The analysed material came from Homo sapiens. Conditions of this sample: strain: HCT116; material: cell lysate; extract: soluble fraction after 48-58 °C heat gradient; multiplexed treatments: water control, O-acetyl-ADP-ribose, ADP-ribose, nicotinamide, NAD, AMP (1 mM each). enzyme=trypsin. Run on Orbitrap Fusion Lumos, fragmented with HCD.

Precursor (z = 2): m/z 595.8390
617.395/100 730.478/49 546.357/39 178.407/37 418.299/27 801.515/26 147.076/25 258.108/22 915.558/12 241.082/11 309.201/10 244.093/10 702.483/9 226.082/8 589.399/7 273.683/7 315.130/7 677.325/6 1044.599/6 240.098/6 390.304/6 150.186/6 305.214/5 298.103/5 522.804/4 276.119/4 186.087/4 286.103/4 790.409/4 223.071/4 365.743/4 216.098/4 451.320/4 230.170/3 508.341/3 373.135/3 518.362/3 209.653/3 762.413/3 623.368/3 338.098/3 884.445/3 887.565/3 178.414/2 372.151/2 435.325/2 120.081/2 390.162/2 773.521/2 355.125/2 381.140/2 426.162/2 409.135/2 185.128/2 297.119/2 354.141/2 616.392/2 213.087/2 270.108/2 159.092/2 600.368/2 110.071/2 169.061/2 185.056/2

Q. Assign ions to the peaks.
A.
147.076	y1
185.128	int(AL)
186.087	int(AN)
216.098	int(NE-CO)
226.082	int(NE-H2O)
244.093	int(NE)
258.108	y2-H2O
276.119	y2
297.119	int(ANE-H2O)
305.214	cleaved tag
315.130	int(ANE)
372.151	y3-H2O
373.135	y3-NH3
390.162	y3
390.304	a1
418.299	b1
518.362	a2
546.357	b2
589.399	a3
600.368	b3-NH3
617.395	b3
702.483	a4
730.478	b4
773.521	a5
801.515	b5
887.565	a6
915.558	b6
1044.599	b7

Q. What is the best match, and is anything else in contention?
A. (tmtpro)-LQALANEQ [99%]

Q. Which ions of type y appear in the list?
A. y1, y2 and y3.

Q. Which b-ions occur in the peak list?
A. b1, b2, b3, b4, b5, b6 and b7.

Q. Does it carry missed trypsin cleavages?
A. Zero missed sites.